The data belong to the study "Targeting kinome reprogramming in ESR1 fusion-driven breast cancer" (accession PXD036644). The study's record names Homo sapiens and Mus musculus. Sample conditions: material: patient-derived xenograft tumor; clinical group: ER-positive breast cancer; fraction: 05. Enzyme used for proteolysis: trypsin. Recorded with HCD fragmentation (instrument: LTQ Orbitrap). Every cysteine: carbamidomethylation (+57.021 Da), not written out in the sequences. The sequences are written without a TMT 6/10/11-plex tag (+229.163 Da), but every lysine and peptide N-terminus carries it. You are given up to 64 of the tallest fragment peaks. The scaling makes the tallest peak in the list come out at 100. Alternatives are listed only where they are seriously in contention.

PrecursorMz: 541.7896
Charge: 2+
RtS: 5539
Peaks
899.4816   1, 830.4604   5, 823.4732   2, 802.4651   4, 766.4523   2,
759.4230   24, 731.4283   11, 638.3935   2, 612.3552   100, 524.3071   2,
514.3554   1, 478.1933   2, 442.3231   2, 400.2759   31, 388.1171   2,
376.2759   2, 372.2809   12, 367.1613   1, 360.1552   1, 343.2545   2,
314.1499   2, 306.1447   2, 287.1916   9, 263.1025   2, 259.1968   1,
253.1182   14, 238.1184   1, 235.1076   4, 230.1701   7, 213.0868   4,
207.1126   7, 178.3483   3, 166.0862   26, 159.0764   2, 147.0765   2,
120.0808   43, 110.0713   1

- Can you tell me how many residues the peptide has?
  Length: 8 residues.

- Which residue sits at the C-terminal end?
  Phenylalanine (F).

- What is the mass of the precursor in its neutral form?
  1081.565 Da. Working: subtract the proton mass 1.00728 from the m/z, then multiply by 2.

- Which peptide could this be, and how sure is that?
  GLPDFASF
Certainty: 0.99

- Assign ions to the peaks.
  166.0862: y1 | 253.1182: y2 | 287.1916: b1 | 400.2759: b2 | 612.3552: b4 | 759.4230: b5 | 830.4604: b6 | 235.1076: y2-H2O | 306.1447: y3-H2O | 899.4816: b7-H2O | 259.1968: a1 | 372.2809: a2 | 731.4283: a5 | 802.4651: a6 | 159.0764: int AS | 213.0868: int PD | 263.1025: int DF | 360.1552: int PDF | 120.0808: immonium F | 230.1701: intact tag

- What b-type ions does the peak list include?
  b1, b2, b4, b5 and b6.

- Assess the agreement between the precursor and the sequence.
  The calculated m/z comes out at 541.7896, for an error of -0.1 ppm.

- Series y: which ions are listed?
  y1 and y2.